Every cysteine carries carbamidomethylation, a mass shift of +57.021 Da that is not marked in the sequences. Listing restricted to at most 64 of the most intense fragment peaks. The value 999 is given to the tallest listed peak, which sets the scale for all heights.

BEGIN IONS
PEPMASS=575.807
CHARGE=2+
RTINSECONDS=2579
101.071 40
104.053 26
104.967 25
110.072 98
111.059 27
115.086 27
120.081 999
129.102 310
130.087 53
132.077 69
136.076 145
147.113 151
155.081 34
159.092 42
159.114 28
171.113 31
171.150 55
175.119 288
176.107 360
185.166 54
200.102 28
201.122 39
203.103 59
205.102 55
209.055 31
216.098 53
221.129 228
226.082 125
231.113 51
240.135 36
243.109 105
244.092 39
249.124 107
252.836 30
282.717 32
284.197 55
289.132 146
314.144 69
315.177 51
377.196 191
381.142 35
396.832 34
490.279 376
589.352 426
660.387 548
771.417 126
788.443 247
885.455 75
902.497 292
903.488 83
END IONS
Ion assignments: 175.119: y1 +R | 377.196: y3 +AM | 490.279: y4 +L | 589.352: y5 +V | 660.387: y6 +A | 788.443: y7 +Q | 902.497: y8 +N | 249.124: b2 +FT | 289.132: y2-NH3 | 771.417: y7-NH3 | 885.455: y8-NH3 | 231.113: b2-H2O | 221.129: a2 | 171.113: int. AV | 200.102: int. QA | 216.098: int. TN | 243.109: int. NQ | 284.197: int. AVL | 314.144: int. NQA | 101.071: Imm-Q | 104.053: Imm-M | 120.081: Imm-F
Peptide call: FTNQAVLAMR (0.99)
Mods: none
Elemental formula: C50H83N15O14S
Theoretical neutral mass: 1149.5965 Da
Cleavages seen: 7 of 9
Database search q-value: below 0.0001
Source protein: Flagellum-specific ATP synthase (fliI, A0A0B7GTG6)
Order not shown by the fragments: F1-T2, A8-M9

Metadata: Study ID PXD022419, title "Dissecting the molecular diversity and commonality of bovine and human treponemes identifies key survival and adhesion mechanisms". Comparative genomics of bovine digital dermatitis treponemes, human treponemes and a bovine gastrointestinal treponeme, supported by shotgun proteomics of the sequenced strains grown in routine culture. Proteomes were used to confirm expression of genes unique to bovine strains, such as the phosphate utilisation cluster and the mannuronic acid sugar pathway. Conditions of this sample: material: cell pellet. The digesting enzyme was trypsin. The spectra were recorded on Q Exactive.